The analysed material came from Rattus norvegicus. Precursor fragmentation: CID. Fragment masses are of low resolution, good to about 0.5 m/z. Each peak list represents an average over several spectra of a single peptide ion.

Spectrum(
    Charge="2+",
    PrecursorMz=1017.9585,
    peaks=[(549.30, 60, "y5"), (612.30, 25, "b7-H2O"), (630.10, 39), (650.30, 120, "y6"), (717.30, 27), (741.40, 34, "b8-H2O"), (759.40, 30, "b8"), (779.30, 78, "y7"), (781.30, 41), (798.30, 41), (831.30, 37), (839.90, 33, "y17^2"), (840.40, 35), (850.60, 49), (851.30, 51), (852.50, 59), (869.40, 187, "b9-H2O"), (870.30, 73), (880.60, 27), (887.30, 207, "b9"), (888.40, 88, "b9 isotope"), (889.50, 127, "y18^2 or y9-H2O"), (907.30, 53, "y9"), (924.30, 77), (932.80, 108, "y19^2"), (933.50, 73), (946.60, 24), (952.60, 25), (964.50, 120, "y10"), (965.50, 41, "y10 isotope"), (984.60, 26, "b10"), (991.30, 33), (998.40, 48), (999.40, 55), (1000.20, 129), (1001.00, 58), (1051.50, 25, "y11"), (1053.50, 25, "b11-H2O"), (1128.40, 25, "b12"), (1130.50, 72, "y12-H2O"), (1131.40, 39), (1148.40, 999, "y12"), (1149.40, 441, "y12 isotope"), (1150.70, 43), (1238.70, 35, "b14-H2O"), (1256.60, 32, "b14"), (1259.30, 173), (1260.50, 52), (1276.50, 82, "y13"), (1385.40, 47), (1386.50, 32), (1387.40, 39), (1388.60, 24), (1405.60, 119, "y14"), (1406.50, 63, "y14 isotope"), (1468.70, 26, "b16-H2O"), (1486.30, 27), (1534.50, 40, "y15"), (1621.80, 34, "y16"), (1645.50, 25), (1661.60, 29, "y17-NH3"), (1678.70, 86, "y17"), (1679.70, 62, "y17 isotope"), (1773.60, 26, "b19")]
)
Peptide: VASVGSEEQPSGGAETGTEDK - 99%
Mods: none; Elemental formula: C81H131N23O38; Explained intensity: 70%; Cleavages seen: 14 of 20